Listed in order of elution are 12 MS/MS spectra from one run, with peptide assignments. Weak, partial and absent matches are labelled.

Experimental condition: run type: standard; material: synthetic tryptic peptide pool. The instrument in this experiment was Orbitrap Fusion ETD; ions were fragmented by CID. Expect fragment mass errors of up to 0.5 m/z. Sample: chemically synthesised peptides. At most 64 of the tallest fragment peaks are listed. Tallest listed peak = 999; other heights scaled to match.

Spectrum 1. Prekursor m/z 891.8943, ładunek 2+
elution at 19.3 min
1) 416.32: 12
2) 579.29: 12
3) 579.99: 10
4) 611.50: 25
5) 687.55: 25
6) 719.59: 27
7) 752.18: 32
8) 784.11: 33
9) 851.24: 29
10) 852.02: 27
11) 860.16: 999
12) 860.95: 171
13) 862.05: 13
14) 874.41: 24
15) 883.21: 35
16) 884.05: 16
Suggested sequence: SEESENRQM[Oxidation]MEQLR
Conf.: uncertain, 45%
Also possible: SEESENRQMM[Oxidation]EQLR [uncertain, 40%]
Ions assigned for the leading candidate: 416.32: y3, 611.50: y9^2+, 719.59: y11^2+, 784.11: y12^2+

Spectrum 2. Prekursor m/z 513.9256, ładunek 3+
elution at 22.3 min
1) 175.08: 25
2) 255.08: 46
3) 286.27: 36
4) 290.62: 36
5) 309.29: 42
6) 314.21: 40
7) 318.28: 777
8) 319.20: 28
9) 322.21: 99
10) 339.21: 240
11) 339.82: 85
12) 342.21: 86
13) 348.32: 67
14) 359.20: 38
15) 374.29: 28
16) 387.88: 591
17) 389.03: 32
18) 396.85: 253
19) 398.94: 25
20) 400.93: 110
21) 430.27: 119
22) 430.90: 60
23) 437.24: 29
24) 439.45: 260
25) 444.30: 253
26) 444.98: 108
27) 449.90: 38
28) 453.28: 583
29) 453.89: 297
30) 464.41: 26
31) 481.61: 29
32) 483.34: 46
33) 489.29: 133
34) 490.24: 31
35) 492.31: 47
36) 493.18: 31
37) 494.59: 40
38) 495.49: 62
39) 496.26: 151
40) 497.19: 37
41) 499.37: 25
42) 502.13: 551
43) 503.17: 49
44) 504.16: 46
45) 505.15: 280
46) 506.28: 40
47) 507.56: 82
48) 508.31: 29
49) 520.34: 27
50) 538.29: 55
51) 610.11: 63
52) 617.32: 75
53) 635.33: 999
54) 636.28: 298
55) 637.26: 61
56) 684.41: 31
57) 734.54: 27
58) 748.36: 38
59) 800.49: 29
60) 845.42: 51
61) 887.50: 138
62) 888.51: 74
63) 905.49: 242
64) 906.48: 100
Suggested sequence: EGTRGPPPLPTDM[Oxidation]R
Conf.: secure, 99%
Also possible: none found
Modified residues: oxidation on M13
Share of listed intensity explained: 65%
Ions assigned: 175.08: y1, 322.21: y2, 437.24: y3, 538.29: y4, 635.33: y5, 318.28: y5^2+, 748.36: y6, 845.42: y7, 444.30: b4, 348.32: b7^2+, 396.85: b8^2+, 905.49: b9, 453.28: b9^2+, 502.13: b10^2+, 617.32: y5-H2O, 483.34: b5-H2O, 339.21: b7-H2O^2+, 387.88: b8-H2O^2+, 887.50: b9-H2O, 636.28: y5 13C, 906.48: b9 13C

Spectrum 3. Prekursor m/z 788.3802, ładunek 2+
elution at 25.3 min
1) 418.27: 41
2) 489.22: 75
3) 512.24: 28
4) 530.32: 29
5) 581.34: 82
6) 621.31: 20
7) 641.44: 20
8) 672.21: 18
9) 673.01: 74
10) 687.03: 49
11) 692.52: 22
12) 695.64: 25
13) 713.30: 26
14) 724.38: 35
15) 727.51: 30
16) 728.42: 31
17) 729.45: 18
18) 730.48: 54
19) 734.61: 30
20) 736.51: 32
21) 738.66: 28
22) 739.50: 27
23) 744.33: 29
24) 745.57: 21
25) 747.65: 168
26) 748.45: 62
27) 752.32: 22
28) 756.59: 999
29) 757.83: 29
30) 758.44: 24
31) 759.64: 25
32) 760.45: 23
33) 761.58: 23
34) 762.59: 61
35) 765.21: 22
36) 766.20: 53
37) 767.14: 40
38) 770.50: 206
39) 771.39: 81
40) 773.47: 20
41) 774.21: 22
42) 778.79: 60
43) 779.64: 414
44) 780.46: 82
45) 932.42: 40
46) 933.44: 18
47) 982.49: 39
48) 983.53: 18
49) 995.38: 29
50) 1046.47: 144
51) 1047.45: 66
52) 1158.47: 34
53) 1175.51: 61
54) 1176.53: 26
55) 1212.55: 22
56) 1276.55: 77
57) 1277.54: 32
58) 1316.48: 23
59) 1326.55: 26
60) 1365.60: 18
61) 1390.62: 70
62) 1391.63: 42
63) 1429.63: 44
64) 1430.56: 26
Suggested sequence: GKNTENM[Oxidation]GFYGTLK
Conf.: secure, 99%
Also possible: none found
Modified residues: oxidation on M7
Share of listed intensity explained: 33%
Ions assigned: 418.27: y4, 581.34: y5, 728.42: y6, 932.42: y8, 1046.47: y9, 1175.51: y10, 1276.55: y11, 1390.62: y12, 530.32: b5, 995.38: b9, 1316.48: b12, 1429.63: b13, 512.24: b5-H2O, 774.21: b7-NH3, 779.64: precursor-H2O^2+, 729.45: y6 13C, 933.44: y8 13C, 1047.45: y9 13C, 1176.53: y10 13C, 1277.54: y11 13C, 1391.63: y12 13C, 1430.56: b13 13C

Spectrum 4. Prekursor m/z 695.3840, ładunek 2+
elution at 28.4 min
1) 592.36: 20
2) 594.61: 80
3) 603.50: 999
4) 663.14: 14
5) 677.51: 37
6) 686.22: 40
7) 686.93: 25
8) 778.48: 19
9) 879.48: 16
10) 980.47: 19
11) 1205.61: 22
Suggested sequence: ALPQTTSVSASSLK
Conf.: probable, 90%
Also possible: none found
Modified residues: none
Share of listed intensity explained: 83%
Ions assigned: 592.36: y6, 778.48: y8, 879.48: y9, 1205.61: y12, 603.50: y12^2+

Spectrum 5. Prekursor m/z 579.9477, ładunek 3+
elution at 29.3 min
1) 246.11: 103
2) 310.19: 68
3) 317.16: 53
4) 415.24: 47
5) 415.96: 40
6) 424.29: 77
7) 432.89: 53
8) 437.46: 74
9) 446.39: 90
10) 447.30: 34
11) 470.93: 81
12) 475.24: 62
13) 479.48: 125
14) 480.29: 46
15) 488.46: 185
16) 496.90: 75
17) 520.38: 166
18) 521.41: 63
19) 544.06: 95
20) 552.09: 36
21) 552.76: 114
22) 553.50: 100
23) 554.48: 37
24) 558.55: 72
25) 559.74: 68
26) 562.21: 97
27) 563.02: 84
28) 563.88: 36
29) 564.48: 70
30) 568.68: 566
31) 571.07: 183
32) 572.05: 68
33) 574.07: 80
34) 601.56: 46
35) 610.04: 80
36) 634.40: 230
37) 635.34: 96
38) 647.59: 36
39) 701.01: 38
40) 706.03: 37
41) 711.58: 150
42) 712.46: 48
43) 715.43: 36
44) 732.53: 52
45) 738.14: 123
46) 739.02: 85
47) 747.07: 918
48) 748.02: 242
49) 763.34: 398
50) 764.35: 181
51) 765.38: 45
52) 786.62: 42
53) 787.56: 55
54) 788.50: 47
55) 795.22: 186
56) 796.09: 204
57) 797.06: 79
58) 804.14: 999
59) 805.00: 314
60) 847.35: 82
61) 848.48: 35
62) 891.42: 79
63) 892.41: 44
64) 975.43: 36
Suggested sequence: MNAKWDTQENPIYK
Conf.: secure, 99%
Also possible: none found
Modified residues: none
Share of listed intensity explained: 57%
Ions assigned: 310.19: y2, 520.38: y4, 634.40: y5, 763.34: y6, 891.42: y7, 446.39: y7^2+, 496.90: y8^2+, 647.59: y10^2+, 711.58: y11^2+, 747.07: y12^2+, 804.14: y13^2+, 246.11: b2, 317.16: b3, 847.35: b7, 424.29: b7^2+, 975.43: b8, 488.46: b8^2+, 552.76: b9^2+, 610.04: b10^2+, 738.14: y12-H2O^2+, 479.48: b8-H2O^2+, 574.07: precursor-H2O^3+, 521.41: y4 13C, 635.34: y5 13C, 764.35: y6 13C, 848.48: b7 13C, 892.41: y7 13C

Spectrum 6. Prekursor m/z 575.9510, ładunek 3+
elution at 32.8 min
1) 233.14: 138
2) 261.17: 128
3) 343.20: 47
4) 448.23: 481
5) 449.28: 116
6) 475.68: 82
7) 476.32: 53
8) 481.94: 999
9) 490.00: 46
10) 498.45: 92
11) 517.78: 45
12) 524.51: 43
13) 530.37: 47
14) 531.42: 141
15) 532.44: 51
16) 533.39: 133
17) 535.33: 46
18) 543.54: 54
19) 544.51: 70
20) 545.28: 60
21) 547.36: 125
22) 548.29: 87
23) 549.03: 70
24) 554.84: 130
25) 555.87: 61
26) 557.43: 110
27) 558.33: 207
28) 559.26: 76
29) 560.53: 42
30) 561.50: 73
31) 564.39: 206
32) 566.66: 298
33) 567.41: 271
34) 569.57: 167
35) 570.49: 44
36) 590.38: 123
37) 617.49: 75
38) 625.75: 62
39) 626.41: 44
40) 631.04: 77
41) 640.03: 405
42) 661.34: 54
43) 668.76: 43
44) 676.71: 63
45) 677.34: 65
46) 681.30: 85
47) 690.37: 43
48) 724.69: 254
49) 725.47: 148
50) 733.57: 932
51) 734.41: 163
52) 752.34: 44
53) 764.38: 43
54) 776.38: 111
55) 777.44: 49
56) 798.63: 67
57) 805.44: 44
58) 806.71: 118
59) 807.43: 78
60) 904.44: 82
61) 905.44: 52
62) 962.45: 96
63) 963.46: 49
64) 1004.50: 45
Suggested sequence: LFIRSM[Oxidation]GEDNVSWR
Conf.: secure, 99%
Also possible: none found
Modified residues: oxidation on M6
Share of listed intensity explained: 51%
Ions assigned: 448.23: y3, 547.36: y4, 661.34: y5, 776.38: y6, 962.45: y8, 481.94: y8^2+, 733.57: y12^2+, 806.71: y13^2+, 261.17: b2, 530.37: b4, 617.49: b5, 764.38: b6, 475.68: b8^2+, 533.39: b9^2+, 640.03: b11^2+, 343.20: y2-H2O, 233.14: a2, 449.28: y3 13C, 777.44: y6 13C, 963.46: y8 13C

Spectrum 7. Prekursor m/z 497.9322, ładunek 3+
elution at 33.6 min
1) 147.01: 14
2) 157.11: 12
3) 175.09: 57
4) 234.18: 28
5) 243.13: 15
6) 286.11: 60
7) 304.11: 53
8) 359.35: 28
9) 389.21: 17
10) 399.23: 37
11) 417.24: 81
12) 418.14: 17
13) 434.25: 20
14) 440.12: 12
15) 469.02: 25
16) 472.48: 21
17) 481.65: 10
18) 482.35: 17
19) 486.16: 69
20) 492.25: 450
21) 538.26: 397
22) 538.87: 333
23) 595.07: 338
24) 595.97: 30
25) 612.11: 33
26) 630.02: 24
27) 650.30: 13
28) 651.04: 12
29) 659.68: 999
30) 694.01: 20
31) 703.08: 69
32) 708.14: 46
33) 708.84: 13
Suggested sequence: SSELPFGAARLESK
Conf.: probable, 90%
Also possible: none found
Modified residues: none
Share of listed intensity explained: 77%
Ions assigned: 234.18: y2, 538.26: y10^2+, 595.07: y11^2+, 659.68: y12^2+, 703.08: y13^2+, 175.09: b2, 304.11: b3, 417.24: b4, 630.02: b12^2+, 286.11: b3-H2O, 399.23: b4-H2O, 492.25: precursor-H2O^3+, 418.14: b4 13C

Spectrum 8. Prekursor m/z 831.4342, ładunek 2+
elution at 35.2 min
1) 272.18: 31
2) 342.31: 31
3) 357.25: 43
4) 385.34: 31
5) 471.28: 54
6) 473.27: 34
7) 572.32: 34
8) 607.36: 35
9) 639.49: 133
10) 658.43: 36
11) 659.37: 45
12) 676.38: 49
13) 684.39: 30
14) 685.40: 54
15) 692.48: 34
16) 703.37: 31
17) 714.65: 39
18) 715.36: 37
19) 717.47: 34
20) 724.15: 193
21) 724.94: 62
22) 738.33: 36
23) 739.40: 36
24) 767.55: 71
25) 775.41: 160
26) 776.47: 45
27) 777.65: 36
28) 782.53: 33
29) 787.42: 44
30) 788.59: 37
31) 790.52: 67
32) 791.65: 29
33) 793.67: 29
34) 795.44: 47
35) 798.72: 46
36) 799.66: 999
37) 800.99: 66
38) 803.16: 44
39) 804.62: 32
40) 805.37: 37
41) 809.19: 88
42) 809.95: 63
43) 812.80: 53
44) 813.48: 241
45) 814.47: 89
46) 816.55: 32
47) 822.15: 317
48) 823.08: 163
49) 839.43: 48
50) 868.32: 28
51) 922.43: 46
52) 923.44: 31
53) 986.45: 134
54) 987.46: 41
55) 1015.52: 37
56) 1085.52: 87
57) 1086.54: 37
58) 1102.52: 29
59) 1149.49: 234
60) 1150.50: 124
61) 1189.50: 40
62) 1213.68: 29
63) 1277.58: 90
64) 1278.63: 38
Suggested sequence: TLGIKYFSM[Oxidation]TEVTR
Conf.: probable, 90%
Also possible: none found
Modified residues: oxidation on M9
Share of listed intensity explained: 32%
Ions assigned: 839.43: y7, 986.45: y8, 1149.49: y9, 1277.58: y10, 639.49: y10^2+, 724.15: y12^2+, 272.18: b3, 385.34: b4, 676.38: b6, 658.43: b6-H2O, 659.37: b6-NH3, 805.37: b7-H2O, 795.44: a7, 822.15: precursor-H2O^2+, 987.46: y8 13C, 1150.50: y9 13C, 1278.63: y10 13C

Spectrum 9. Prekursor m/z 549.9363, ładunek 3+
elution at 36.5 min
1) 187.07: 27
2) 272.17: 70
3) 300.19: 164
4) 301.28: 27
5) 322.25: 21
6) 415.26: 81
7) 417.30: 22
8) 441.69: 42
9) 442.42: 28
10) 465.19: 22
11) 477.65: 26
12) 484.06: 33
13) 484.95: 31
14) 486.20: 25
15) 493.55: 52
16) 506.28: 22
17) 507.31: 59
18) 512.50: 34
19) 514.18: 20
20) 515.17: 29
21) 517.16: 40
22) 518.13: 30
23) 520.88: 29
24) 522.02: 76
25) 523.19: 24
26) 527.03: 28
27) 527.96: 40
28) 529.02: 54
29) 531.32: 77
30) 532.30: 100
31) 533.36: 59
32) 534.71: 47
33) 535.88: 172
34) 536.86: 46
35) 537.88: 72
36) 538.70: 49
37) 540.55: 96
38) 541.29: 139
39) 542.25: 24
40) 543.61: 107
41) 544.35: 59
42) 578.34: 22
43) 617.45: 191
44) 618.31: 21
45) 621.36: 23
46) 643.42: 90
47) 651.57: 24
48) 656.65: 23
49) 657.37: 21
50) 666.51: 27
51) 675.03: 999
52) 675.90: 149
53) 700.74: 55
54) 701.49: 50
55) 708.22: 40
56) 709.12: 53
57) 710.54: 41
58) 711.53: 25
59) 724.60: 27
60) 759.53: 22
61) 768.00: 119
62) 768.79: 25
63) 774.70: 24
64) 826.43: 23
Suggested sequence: LWDYGMSSSPHVLR
Conf.: secure, 99%
Also possible: none found
Modified residues: none
Share of listed intensity explained: 43%
Ions assigned: 621.36: y5, 535.88: y10^2+, 617.45: y11^2+, 675.03: y12^2+, 768.00: y13^2+, 300.19: b2, 415.26: b3, 578.34: b4, 272.17: a2

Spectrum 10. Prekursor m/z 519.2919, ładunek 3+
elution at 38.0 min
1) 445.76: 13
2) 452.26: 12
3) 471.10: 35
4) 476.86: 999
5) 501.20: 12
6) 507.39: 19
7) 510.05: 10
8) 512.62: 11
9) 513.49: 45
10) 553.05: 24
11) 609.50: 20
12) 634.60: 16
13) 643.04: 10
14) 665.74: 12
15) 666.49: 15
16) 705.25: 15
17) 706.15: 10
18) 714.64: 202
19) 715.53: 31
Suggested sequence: GAPIITLGKNWTER
Conf.: secure, 99%
Also possible: none found
Modified residues: none
Share of listed intensity explained: 84%
Ions assigned: 609.50: y10^2+, 714.64: y12^2+, 476.86: y12^3+, 513.49: precursor-H2O^3+

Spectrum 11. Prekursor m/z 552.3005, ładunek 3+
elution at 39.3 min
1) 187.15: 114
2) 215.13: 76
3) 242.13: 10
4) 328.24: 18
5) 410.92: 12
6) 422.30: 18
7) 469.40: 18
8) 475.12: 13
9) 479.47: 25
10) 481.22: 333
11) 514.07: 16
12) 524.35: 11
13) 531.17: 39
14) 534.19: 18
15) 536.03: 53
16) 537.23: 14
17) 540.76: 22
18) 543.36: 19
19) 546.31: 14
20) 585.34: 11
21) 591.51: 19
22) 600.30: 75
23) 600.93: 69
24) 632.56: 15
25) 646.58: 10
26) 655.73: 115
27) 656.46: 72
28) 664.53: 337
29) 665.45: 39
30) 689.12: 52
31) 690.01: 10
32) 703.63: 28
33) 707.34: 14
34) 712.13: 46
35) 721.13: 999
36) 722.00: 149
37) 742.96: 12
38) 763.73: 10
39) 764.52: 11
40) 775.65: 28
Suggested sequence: DVIQELHLGLDKM[Oxidation]K
Conf.: secure, 99%
Also possible: none found
Modified residues: oxidation on M13
Share of listed intensity explained: 73%
Ions assigned: 479.47: y8^2+, 536.03: y9^2+, 600.30: y10^2+, 664.53: y11^2+, 721.13: y12^2+, 481.22: y12^3+, 215.13: b2, 712.13: y12-H2O^2+, 187.15: a2, 655.73: y11-H2O^2+ or y11-NH3^2+

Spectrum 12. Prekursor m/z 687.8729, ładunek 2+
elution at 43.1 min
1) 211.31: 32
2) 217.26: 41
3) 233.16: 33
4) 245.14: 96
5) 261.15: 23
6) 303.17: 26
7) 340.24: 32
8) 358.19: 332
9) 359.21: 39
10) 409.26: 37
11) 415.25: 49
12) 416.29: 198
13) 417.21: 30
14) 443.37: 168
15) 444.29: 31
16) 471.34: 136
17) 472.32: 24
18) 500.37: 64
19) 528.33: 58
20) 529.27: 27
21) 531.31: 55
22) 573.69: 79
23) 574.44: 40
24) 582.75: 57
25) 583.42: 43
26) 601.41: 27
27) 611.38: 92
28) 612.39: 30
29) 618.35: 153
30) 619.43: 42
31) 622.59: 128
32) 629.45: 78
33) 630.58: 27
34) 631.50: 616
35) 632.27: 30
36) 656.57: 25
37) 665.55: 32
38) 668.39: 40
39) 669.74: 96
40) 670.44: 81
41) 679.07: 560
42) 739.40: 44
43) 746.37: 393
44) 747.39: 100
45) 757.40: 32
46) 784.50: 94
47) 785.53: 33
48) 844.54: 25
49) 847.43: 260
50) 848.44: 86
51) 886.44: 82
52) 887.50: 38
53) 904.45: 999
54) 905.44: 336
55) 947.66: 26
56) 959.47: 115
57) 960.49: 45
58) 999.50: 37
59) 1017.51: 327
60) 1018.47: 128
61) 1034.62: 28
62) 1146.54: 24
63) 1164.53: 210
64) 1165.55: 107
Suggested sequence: LPFLGTGASDLAGR
Conf.: secure, 99%
Also possible: none found
Modified residues: none
Share of listed intensity explained: 84%
Ions assigned: 303.17: y3, 416.29: y4, 531.31: y5, 618.35: y6, 746.37: y8, 847.43: y9, 904.45: y10, 1017.51: y11, 1164.53: y12, 631.50: y13^2+, 358.19: b3, 471.34: b4, 528.33: b5, 629.45: b6, 757.40: b8, 844.54: b9, 959.47: b10, 886.44: y10-H2O, 999.50: y11-H2O, 1146.54: y12-H2O, 340.24: b3-H2O, 611.38: b6-H2O, 668.39: b7-H2O, 739.40: b8-H2O, 443.37: a4, 500.37: a5, 601.41: a6, 679.07: precursor-H2O^2+, 359.21: b3 13C, 417.21: y4 13C, 472.32: b4 13C, 529.27: b5 13C, 612.39: b6-H2O 13C, 619.43: y6 13C, 630.58: b6 13C, 747.39: y8 13C, 848.44: y9 13C, 905.44: y10 13C, 960.49: b10 13C, 1018.47: y11 13C, 1165.55: y12 13C